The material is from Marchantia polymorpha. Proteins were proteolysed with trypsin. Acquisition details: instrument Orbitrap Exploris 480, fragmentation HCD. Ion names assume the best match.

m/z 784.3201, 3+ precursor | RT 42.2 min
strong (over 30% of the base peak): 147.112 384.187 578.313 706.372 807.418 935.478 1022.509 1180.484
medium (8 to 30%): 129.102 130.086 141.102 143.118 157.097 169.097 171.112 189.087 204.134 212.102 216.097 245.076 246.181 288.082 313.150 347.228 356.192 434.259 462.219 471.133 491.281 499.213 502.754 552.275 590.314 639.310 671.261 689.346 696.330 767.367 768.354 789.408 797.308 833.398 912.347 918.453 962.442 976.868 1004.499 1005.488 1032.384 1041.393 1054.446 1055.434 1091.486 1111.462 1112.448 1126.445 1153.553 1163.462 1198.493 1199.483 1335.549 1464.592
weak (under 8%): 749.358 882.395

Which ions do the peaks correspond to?
* 147.11 = y1
* 204.13 = y2
* 462.22 = y4
* 590.31 = y5
* 833.40 = y7
* 962.44 = y8
* 1091.49 = y9
* 1335.55 = y11
* 1464.59 = y12
* 912.35 = y15 2+
* 976.87 = y16 2+
* 1041.39 = y17 2+
* 1126.45 = y19 2+
* 157.10 = b2
* 130.09 = y1-NH3
* 1032.38 = y17-H2O 2+
* 129.10 = a2

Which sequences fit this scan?
VGIEEDDEEDEEENEKEEGK
Probability correct: 99%
Other possibilities: none found

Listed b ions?
b2.

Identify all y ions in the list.
y1, y2, y4, y5, y7, y8, y9, y11, y12, y15, y16, y17 and y19.

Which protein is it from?
Sas10 C-terminal domain-containing protein (Mp_4g18120, A0AAF6BB54), residues 95 to 114 (not unique: other genes encoding it, 1).